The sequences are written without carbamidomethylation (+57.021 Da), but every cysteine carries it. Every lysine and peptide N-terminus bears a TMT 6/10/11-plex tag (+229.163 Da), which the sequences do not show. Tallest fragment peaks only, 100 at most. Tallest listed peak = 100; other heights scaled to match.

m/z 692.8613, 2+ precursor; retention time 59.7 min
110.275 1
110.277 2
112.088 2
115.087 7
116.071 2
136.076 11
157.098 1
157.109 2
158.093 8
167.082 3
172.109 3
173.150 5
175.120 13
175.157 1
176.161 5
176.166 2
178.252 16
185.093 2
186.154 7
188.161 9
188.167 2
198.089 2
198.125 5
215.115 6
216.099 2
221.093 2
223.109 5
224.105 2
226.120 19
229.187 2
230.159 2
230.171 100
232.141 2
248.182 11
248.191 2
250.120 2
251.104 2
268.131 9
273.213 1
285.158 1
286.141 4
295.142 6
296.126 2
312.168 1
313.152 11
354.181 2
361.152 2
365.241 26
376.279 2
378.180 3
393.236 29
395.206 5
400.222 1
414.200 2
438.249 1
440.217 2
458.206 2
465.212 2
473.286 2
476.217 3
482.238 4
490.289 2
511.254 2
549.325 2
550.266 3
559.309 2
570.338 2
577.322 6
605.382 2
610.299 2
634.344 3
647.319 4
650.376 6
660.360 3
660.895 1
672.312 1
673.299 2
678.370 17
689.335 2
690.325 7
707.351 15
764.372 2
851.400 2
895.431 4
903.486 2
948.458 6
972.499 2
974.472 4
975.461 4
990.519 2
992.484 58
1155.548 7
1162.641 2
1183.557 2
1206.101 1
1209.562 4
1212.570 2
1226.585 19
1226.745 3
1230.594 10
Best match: YPSTPQSYGR
Certainty: 99%
Modifications: only the fixed ones | Calculated mass: 1383.6986 Da | Bonds covered: 9 of 9 | Measured neutral mass: 1383.708 Da
Explained peaks: 112.088 imm. R-17 | 136.076 imm. Y | 157.109 y1-18 | 158.093 y1-17 | 175.120 y1 | 215.115 y2-17 | 230.171 whole tag | 232.141 y2 | 268.131 PST-18 internal | 286.141 PST internal | 295.142 PQS-18 internal | 313.152 PQS internal | 354.181 y6^2 | 365.241 a1 | 378.180 y3-17 | 393.236 b1 | 395.206 y3 | 414.200 STPQ internal | 465.212 y4-17 | 476.217 PQSY internal | 482.238 y4 | 490.289 b2 | 511.254 PSTPQ internal | 549.325 a3 | 559.309 b3-18 | 577.322 b3 | 610.299 y5 | 650.376 a4 | 660.360 b4-18 | 678.370 b4 | 689.335 y6-18 | 690.325 y6-17 | 707.351 y6 | 895.431 y8 | 903.486 b6 | 972.499 b7-18 | 974.472 y9-18 | 975.461 y9-17 | 990.519 b7 | 992.484 y9

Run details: Species of origin: Desulfitobacterium hafniense DCB-2. Sample details: strain: DCB-2; material: cells; extract: OFF-Gel peptide fraction; fraction: 12. For digestion, trypsin was used. Data were collected with HCD fragmentation on Orbitrap Fusion Lumos.